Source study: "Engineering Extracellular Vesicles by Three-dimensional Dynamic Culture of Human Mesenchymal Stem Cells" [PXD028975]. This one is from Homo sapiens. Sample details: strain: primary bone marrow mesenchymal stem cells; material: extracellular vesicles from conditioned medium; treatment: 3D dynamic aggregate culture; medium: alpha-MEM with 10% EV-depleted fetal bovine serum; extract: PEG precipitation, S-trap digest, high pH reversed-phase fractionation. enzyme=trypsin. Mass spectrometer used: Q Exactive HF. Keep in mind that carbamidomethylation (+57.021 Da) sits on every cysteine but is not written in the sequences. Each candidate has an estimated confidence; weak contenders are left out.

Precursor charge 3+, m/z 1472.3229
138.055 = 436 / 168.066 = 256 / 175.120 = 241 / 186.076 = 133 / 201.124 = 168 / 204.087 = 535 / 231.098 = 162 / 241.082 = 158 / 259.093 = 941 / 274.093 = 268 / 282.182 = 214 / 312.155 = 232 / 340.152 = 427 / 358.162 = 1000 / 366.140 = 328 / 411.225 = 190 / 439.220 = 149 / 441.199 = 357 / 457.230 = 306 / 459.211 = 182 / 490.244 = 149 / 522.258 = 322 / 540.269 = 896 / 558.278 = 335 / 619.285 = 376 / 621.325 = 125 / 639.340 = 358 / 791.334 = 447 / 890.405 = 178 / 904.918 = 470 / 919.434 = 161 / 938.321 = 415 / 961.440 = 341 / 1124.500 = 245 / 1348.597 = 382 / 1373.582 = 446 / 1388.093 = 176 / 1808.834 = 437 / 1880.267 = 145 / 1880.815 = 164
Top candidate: EEVVTVGNSVNEGLNQPTDDSCFDPYTVSHYAVGDEWER (90%)
PTMs: only the fixed ones; Chemical formula: C189H276N50O71S; Monoisotopic mass: 4413.9244 Da; Explained intensity: 65%; Backbone bonds with an ion: 14 of 38; From protein: Fibronectin (FN1, P02751); Position in protein: 2276-2314; Measured neutral mass: 4413.947 Da
Identified fragments:
- 175.120: y1+ +R
- 490.244: y3+ +WE
- 619.285: y4+ +E
- 791.334: y6+ +GD
- 890.405: y7+ +V
- 961.440: y8+ +A
- 1124.500: y9+ +Y
- 1348.597: y11+ +SH
- 1808.834: y15+
- 904.918: y15++
- 1373.582: y23++
- 259.093: b2+ +EE
- 358.162: b3+ +V
- 457.230: b4+ +V
- 558.278: b5+ +T
- 241.082: b2-H2O+
- 340.152: b3-H2O+
- 439.220: b4-H2O+
- 540.269: b5-H2O+
- 639.340: b6-H2O+
- 231.098: a2+
- 201.124: VT internal